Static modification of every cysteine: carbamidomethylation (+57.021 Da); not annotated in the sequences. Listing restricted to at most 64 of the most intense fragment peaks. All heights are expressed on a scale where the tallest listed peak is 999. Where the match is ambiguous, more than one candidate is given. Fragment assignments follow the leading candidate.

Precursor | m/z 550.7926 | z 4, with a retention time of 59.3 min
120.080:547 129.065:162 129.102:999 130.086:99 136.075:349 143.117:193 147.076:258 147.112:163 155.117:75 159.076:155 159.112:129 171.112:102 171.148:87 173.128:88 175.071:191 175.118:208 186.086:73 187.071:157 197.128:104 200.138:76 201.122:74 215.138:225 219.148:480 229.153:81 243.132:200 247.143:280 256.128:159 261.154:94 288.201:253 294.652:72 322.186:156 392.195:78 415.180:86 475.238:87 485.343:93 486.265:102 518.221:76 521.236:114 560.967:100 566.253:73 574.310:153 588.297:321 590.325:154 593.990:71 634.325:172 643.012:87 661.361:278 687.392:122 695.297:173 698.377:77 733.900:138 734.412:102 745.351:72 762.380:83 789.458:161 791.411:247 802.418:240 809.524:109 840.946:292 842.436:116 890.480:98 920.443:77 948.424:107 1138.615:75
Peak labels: 175.118 y1 +R; 590.325 y5; 661.361 y6 +A; 789.458 y7 +K; 1138.615 y10 +SYV; 698.377 y12++ +KE; 733.900 y13++ +A; 791.411 y14++ +D; 840.946 y15++ +V; 560.967 y15+++; 890.480 y16++ +V; 593.990 y16+++; 643.012 y17+++ +F; 175.071 b2 +SS; 256.128 b3-H2O; 147.076 a2; 120.080 immonium F; 136.075 immonium Y
Hits:
1) SSVFVVDAKESYVKATVQSR 99%
Precursor mass error: -5.6 ppm; Source protein: Myosin-4 (Myh4, Q5SX39); Species: Mus musculus; Neutral mass: 2199.141 Da
Probably co-isolated: KAGTQIENIEEDFR/3 at m/z 550.61, with 200.138 b2; 322.186 y2; 486.265 b5; 566.253 y4; 695.297 y5; 842.436 b8

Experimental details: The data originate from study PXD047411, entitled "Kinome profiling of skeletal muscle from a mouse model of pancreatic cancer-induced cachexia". Derived from Mus musculus. Sample details: strain: C57BL/6J; material: quadriceps muscle; extract: multiplexed kinase inhibitor bead enrichment. Digested with trypsin. Measured on Q Exactive HF (HCD).